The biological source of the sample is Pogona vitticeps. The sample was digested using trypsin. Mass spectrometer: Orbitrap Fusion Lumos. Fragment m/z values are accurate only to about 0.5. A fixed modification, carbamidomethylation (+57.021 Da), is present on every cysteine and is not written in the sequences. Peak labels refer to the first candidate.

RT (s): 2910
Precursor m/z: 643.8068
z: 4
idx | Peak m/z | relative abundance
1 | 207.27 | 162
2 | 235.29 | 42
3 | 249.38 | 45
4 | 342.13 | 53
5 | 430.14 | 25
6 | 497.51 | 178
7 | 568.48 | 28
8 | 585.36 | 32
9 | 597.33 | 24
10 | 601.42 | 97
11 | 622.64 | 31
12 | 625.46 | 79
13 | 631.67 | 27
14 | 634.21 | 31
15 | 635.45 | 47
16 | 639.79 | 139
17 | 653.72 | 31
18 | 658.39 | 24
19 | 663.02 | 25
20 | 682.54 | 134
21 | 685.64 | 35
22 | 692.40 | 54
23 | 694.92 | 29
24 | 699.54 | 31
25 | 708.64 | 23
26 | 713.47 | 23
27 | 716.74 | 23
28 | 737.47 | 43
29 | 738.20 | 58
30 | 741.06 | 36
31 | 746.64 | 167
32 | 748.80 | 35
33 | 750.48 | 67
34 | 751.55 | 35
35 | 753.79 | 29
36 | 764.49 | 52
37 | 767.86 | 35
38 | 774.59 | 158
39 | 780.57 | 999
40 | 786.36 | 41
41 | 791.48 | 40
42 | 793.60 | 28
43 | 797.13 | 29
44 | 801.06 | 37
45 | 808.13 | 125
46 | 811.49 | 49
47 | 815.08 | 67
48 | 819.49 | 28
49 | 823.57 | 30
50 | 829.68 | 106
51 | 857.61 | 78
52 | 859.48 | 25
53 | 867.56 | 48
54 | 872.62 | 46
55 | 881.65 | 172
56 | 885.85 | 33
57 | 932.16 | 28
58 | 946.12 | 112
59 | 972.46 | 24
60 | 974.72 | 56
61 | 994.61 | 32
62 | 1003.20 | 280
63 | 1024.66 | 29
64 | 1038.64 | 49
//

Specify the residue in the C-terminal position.
Lysine [K].

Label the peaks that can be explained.
497.51 is y4, 568.48 is y5 +A, 625.46 is y6 +G, 682.54 is y7 +G, 811.49 is y8 +E, 801.06 is y14^2, 746.64 is y19^3, 235.29 is b2 +SF, 857.61 is b7, 972.46 is b8 +D, 808.13 is b13^2, 881.65 is b14^2 +F, 946.12 is b15^2 +E, 974.72 is b16^2 +G, 1003.20 is b17^2 +G, 1038.64 is b18^2 +A, 207.27 is a2, 639.79 is p-18^4

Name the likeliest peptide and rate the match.
SFTYDRSDEERDLFEGGAPRPK
Estimated confidence: almost certain